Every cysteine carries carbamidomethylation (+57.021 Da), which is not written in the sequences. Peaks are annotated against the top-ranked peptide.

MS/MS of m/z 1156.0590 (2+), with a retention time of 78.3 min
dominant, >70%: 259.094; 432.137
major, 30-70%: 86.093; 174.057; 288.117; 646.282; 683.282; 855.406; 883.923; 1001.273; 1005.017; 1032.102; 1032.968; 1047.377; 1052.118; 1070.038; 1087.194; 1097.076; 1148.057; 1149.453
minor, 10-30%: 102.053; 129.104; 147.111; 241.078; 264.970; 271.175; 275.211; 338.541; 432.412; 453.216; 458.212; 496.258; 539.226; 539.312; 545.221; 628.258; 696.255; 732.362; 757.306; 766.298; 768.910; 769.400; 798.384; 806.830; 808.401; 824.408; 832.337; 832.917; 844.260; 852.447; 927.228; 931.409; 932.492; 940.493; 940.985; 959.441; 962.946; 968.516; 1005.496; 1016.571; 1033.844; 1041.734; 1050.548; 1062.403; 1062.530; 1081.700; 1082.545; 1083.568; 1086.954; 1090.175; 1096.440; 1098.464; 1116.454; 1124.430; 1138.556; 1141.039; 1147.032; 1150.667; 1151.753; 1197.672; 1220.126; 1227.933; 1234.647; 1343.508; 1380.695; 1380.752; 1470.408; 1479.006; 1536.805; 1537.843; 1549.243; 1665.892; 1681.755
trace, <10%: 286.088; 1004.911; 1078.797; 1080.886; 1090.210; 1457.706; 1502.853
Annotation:
y1 147.111
y2 275.211
y4 539.312
y7 798.384
y8 855.406
y9 968.516
y10 1082.545
y13 1380.695
y15 1536.805
y15++ 768.910
y18++ 940.493
y19++ 1005.017
b1 174.057
b3 432.137
b4 545.221
b5 646.282
b7 832.337
b8 931.409
y16-H2O++ 824.408
b5-H2O 628.258
b6-H2O 757.306
b10-H2O 1098.464
precursor-H2O++ 1147.032
TEG internal 288.117
Sequences that fit:
* [+42.0106]-MEEITEGVNAINIGSGDTYKK (99%)
PTMs: acetylation on the N-terminus
Theoretical neutral mass: 2310.1049 Da
Error: -0.6 ppm
Backbone bonds with an ion: 15 of 20
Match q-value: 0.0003
Protein match: DNA/RNA-binding protein Alba-like domain-containing protein (L484_022390, W9QSY7)
Location: 1-21
Neutral mass: 2310.103 Da
Order not shown by the fragments: N9-I11, S15-D17, T18-Y19

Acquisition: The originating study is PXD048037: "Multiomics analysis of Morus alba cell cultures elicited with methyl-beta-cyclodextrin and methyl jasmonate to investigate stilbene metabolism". The specimen is from Morus alba. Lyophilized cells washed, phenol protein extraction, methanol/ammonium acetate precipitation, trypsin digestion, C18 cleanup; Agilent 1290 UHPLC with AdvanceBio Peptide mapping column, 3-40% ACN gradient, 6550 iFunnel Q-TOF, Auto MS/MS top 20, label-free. Digestion of the proteins employed trypsin. Mass spectrometer 6550 iFunnel Q-TOF LC/MS, fragmentation CID.